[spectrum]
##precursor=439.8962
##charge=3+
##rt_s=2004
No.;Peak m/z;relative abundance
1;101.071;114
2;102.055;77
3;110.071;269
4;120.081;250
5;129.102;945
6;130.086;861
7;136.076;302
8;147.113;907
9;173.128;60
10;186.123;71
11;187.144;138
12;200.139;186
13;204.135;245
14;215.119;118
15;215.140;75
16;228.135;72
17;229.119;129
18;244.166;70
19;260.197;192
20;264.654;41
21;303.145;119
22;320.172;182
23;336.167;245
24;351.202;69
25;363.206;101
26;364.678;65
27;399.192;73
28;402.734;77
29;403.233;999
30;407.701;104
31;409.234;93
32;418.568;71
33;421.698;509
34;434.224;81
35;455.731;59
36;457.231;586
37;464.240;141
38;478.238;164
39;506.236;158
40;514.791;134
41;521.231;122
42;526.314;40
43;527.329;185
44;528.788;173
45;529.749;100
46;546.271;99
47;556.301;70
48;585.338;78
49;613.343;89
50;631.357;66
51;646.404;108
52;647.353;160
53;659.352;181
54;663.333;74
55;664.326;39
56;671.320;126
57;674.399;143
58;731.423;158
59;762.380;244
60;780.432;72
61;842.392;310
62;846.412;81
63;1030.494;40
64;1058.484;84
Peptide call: YRHVDGNLCIK 99%
Chemical formula: C57H92N18O16S
Calculated monoisotopic mass: 1316.6659 Da
Precursor error: +0.6 ppm
Matched intensity: 60%
Backbone bonds with an ion: 9 of 10
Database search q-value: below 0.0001
Protein: Signal recognition particle 9 kDa protein (Srp9, P49962)
Annotation:
y1 147.113
y2 260.197
y3 363.206
y6 647.353
y7 762.380
b2 320.172
b3 457.231
b3^2 229.119
b4 556.301
b5 671.320
b5^2 336.167
b6^2 364.678
b7 842.392
b7^2 421.698
b8^2 478.238
b9 1058.484
b9^2 529.749
y1-H2O 129.102
y1-NH3 130.086
b2-NH3 303.145
b9-NH3^2 521.231
a9 1030.494
prec-NH3^3 434.224
int NL-CO 200.139
int NL 228.135
immonium H 110.071
immonium Y 136.076
Apparently also in the isolation window: TRVAVFGK, 2+, precursor 439.27. Ions: y2 204.135, y3 351.202, b5 527.329, b6 674.399, b7 731.423

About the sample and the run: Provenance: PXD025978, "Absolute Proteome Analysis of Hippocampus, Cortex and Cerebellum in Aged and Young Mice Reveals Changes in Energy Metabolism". The sample analysed here came from Mus musculus. The sample: strain: C57BL/10J; extract: SDS lysate, MED FASP LysC and trypsin digest. Digestion enzyme: trypsin. Tandem mass spectra were obtained on Q Exactive HF by means of HCD fragmentation.